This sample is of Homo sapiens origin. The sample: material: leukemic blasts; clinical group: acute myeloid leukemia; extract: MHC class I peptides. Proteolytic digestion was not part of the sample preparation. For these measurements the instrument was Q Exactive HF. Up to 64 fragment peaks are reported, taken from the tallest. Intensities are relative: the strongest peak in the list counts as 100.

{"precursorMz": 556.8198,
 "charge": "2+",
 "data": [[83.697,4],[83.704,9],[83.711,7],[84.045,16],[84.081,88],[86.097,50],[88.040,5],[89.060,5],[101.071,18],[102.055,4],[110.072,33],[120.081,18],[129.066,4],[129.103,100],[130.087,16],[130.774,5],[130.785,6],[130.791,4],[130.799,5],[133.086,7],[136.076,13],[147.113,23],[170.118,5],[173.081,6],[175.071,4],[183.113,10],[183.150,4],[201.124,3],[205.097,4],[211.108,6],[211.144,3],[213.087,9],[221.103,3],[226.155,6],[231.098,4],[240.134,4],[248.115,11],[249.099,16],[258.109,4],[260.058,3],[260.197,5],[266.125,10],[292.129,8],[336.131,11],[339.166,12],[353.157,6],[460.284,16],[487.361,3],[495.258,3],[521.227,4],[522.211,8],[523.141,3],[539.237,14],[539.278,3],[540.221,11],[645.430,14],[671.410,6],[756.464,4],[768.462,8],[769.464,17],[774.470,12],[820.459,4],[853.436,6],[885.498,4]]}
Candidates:
- [-17.0265]-QVQEGTKVLK (almost certain)
Mass error: +1.2 ppm | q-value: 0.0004 | Source protein: Cytoskeleton-associated protein 2 (CKAP2, Q8WWK9) | Residues: 64-73 | Organism: Homo sapiens | Order taken from the database: Q1-V2, G5-T6, K7-V8
Matched peaks: 84.05 a1, 84.08 imm(K-NH3), 86.10 imm(L/I), 101.07 imm(Q), 102.06 imm(E), 129.10 y1-H2O, 130.09 y1-NH3, 147.11 y1, 183.11 a2, 211.11 b2, 260.20 y2, 339.17 b3, 487.36 y4, 645.43 y6, 756.46 y7-H2O, 774.47 y7, 853.44 b8, 885.50 y8-NH3